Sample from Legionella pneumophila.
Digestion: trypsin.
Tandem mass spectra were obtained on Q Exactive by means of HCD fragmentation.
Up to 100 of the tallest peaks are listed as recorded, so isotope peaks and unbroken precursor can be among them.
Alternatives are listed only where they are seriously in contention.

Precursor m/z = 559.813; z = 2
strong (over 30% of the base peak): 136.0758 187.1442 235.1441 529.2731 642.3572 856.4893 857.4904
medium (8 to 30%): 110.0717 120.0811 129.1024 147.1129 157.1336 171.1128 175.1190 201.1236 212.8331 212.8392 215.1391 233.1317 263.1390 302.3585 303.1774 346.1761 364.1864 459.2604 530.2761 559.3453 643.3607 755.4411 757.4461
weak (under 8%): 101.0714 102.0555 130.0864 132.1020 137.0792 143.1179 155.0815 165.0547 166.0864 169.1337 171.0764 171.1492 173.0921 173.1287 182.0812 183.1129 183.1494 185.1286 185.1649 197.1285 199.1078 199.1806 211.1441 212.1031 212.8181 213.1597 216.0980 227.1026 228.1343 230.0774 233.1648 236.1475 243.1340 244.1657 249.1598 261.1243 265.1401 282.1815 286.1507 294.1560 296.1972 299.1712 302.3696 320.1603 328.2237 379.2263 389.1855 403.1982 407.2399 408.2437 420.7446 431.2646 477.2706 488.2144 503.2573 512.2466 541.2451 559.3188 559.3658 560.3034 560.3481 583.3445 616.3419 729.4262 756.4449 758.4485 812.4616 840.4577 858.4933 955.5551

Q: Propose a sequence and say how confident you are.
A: YVTILPEQR
Reliability: confident
Next best: none

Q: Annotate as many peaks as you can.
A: 175.12 y1, 303.18 y2, 529.27 y4, 265.14 y4^2, 642.36 y5, 755.44 y6, 856.49 y7, 955.56 y8, 263.14 b2, 364.19 b3, 477.27 b4, 286.15 y2-17, 512.25 y4-17, 346.18 b3-18, 459.26 b4-18, 235.14 a2, 173.13 VT-28 internal, 183.11 VT-18 internal, 183.15 LP-28 internal, 187.14 TI-28 internal, 197.13 TI-18 internal, 199.11 PE-28 internal, 201.12 VT internal, 211.14 LP internal, 215.14 TI internal, 227.10 PE internal, 328.22 TIL internal, 101.07 imm Q, 102.06 imm E, 136.08 imm Y, 137.08 imm Y M+1, 236.15 a2 M+1, 530.28 y4 M+1, 643.36 y5 M+1, 756.44 y6 M+1, 857.49 y7 M+1, 858.49 y7 M+2
Looks chimeric with: M(+15.99)LQLLEQAR (2+), giving 261.12 b2, 389.19 b3, 503.26 y4, 616.34 y5, 729.43 y6